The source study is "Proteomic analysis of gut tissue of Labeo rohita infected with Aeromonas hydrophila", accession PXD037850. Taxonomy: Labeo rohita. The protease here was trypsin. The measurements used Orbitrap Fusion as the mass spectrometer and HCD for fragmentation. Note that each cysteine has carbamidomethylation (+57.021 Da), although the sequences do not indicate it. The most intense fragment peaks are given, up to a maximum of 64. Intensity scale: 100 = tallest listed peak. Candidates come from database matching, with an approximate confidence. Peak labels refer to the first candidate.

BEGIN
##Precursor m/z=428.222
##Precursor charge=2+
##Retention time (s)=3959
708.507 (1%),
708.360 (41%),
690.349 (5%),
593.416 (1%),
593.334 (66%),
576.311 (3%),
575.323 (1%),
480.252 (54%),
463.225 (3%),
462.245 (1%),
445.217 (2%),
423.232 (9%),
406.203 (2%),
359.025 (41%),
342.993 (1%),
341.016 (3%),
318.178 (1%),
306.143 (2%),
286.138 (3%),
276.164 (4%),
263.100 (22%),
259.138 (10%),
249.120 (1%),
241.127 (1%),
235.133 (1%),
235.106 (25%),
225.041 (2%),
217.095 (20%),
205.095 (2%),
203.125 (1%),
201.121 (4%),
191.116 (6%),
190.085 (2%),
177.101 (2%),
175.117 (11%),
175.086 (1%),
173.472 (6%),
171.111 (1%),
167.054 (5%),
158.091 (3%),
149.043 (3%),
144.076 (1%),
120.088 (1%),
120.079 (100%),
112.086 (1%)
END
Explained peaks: y(1) = 175.117, y(2) = 276.164, y(3) = 423.232, y(4) = 480.252, y(5) = 593.334, y(6) = 708.360, b(2) = 263.100, y(1)-NH3 = 158.091, y(2)-NH3 = 259.138, y(3)-NH3 = 406.203, y(4)-H2O = 462.245, y(4)-NH3 = 463.225, y(5)-H2O = 575.323, y(5)-NH3 = 576.311, y(6)-H2O = 690.349, a(2) = 235.106, LG internal = 171.111, GF-CO internal = 177.101, GF internal = 205.095, FT internal = 249.120, DLG internal = 286.138, GFT internal = 306.143, LGF internal = 318.178, imm(R-NH3) = 112.086, imm(F) = 120.079
Matches:
* FDLGFTR - 99%
Mods: none
Explained intensity: 78%
Bond coverage: 6 of 6
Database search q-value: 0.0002
Organism: Labeo rohita
Stretches of unproven order: none